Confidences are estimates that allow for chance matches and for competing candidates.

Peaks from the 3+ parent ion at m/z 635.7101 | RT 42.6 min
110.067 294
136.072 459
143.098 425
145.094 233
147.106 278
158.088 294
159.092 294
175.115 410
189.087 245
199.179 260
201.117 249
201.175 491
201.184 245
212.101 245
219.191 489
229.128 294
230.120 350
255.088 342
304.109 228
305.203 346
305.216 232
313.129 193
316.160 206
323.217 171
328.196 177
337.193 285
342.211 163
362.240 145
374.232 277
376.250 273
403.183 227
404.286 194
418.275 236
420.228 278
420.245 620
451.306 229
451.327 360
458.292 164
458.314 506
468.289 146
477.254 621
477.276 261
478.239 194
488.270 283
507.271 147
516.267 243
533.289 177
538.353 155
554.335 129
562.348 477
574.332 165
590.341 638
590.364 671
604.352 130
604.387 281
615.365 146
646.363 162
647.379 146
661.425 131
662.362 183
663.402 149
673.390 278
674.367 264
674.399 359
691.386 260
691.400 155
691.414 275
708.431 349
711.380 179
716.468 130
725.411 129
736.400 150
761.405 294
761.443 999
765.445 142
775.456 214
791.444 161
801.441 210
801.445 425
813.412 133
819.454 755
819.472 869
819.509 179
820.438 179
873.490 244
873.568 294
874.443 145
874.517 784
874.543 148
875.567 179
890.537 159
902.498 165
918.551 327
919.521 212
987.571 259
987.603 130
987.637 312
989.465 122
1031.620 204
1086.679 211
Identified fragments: [(175.115, "y1 +R"), (458.314, "y4 +VLA"), (674.367, "y6 +TD"), (761.405, "y7 +S"), (987.571, "y9 +LI"), (420.245, "b1 +[iTRAQ8plex]-D"), (477.254, "b2 +G"), (590.341, "b3 +L"), (691.386, "b4 +T"), (819.454, "b5 +Q"), (1031.620, "b7 +VL"), (158.088, "y1-NH3"), (229.128, "y2-NH3"), (342.211, "y3-NH3"), (673.390, "b4-H2O"), (801.441, "b5-H2O"), (562.348, "a3")]
Candidates:
1. [iTRAQ8plex]-DGLTQVLISTDVLAR 99%
Modifications: an iTRAQ 8-plex tag on the N-terminus | Calculated mass: 1904.0885 Da | Matched intensity: 23% | Order not fixed by the main ion series: T10-D11, V12-A14

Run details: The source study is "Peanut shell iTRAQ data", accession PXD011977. Sample species: Arachis hypogaea. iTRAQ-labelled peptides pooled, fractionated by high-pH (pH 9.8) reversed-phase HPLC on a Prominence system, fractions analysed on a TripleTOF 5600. The sample: run type: fraction series; material: shell; extract: high-pH reversed-phase peptide fraction; itraq channels: mixed treatment conditions. The protein sample was treated with trypsin for digestion. Note that the instrument was TripleTOF 5600.